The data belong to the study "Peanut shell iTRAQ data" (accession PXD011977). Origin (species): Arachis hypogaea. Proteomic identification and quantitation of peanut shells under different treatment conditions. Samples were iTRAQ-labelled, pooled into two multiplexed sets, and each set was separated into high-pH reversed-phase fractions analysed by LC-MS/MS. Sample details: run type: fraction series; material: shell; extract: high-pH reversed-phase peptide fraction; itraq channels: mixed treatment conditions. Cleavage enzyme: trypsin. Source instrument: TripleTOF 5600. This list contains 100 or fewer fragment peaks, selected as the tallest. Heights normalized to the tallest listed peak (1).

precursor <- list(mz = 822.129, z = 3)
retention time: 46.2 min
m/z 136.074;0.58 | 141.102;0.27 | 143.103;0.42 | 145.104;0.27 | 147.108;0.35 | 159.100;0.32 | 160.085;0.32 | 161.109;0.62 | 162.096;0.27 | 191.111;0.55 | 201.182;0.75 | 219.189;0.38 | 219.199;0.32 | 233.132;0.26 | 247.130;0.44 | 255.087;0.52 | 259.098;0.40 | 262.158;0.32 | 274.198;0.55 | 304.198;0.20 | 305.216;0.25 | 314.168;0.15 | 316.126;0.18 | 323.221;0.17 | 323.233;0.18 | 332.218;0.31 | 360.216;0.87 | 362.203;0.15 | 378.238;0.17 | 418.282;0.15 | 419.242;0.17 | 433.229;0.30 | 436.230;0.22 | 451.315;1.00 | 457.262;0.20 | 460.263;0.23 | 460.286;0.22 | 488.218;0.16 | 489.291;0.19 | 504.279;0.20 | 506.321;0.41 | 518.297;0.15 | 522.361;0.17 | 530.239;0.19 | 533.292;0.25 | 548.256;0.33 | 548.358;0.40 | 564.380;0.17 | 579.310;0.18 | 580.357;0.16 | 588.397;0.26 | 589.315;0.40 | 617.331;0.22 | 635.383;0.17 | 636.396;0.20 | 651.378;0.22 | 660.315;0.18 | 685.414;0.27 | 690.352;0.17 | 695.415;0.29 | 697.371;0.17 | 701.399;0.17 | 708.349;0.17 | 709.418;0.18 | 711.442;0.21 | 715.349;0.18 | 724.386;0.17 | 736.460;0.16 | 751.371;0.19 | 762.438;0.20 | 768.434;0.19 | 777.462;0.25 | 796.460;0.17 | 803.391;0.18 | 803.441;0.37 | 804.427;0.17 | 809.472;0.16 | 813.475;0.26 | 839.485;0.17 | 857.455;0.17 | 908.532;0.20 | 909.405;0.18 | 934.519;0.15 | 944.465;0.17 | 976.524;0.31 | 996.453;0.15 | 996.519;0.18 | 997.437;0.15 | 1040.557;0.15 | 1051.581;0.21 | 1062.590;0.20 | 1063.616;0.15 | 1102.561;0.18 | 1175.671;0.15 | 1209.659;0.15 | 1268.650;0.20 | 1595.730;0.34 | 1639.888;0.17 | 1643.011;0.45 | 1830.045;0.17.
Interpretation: (+304.21)-YQIGPAQIEALYQYAK(+304.21)
Probability: 0.90
Lower-ranked matches: none in contention
Theoretical neutral mass: 2463.3623 Da | Matched intensity: 14% | From protein: Eukaryotic translation initiation factor 3 subunit E (Ahy_A03g015513, A0A445E0S1) | Residues: 120-135 | Taxon: Arachis hypogaea | Observed mass: 2463.365 Da
Peak annotations: Imm-Y 136.074 | y1 451.315 | y2 522.361 | b2-NH3 579.310 | y3 685.414 | b3 709.418 | y4-NH3 796.460 | y4 813.475 | b6 934.519 | y5 976.524 | b7 1062.590 | b8 1175.671